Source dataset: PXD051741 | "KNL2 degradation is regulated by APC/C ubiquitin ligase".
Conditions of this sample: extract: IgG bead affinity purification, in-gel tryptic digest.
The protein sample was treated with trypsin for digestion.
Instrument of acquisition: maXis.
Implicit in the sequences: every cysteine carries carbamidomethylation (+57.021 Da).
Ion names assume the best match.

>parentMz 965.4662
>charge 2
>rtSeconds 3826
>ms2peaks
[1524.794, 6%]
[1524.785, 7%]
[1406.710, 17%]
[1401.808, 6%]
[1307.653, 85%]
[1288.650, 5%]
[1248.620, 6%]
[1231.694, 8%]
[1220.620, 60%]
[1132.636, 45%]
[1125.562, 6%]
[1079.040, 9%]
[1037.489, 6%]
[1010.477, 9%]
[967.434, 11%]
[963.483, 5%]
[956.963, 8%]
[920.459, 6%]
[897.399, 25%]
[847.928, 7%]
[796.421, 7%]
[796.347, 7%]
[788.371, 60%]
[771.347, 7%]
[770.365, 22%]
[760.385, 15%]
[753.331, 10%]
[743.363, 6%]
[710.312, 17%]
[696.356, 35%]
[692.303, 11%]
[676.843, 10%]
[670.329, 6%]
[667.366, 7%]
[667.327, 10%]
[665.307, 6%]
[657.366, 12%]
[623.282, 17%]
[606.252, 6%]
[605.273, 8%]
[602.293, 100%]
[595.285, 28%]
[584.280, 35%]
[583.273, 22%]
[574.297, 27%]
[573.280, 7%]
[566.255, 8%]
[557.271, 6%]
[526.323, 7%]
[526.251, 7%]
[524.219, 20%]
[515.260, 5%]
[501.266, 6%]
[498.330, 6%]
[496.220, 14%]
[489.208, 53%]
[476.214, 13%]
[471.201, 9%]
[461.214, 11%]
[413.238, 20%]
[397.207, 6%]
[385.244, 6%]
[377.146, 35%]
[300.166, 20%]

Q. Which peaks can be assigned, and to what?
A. 796.347 y7 | 897.399 y8 | 1010.477 y9 | 1220.620 y11 | 1307.653 y12 | 1406.710 y13 | 377.146 b3 | 524.219 b4 | 623.282 b5 | 710.312 b6 | 920.459 b8 | 1248.620 b11 | 602.293 y11-NH3^2 | 605.273 b5-H2O | 606.252 b5-NH3 | 692.303 b6-H2O | 496.220 a4 | 595.285 a5 | 956.963 precursor-NH3^2 | 476.214 int. NDFV

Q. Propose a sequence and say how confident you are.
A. FNDFVSPLLTNSDFDAK (0.99)

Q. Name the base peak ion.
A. m/z 602.293, ion y11-NH3^2, the last 11 residues (PLLTNSDFDAK), charge 2+ after loss of ammonia.

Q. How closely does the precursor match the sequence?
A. The m/z calculates to 965.4651, so the error is +1.2 ppm.

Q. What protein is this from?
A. EH domain-containing protein 1 (EHD1, Q94CF0), residues 181 to 197; the same sequence is also encoded elsewhere (other genes: 2).